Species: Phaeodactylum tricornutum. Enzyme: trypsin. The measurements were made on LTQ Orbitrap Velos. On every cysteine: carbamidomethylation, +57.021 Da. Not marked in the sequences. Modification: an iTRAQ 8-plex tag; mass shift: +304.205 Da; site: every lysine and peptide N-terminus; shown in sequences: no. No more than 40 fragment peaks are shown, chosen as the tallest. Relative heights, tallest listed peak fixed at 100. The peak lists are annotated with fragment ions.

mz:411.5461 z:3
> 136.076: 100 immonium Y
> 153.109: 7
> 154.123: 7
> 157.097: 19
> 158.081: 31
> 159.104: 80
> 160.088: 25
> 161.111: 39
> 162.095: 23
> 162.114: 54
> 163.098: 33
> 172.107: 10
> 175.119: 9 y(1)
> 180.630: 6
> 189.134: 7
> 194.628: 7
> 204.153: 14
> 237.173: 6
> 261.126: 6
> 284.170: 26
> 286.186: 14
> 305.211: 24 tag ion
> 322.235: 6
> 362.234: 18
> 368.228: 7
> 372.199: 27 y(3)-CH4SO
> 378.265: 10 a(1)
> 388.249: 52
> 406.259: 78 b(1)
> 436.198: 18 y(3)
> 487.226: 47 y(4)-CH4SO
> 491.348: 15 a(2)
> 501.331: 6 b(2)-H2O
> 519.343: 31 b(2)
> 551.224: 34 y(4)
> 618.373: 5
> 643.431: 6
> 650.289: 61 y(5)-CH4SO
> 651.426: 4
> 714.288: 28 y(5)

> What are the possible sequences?
#1 TIYDNM[Oxidation]R, probability 99%

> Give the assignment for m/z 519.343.
m/z 519.343, ion b(2), the first 2 residues (TI), charge 1+.

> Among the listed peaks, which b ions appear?
b1 and b2.

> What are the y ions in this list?
y1, y3, y4 and y5.

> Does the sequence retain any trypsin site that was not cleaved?
No missed cleavages.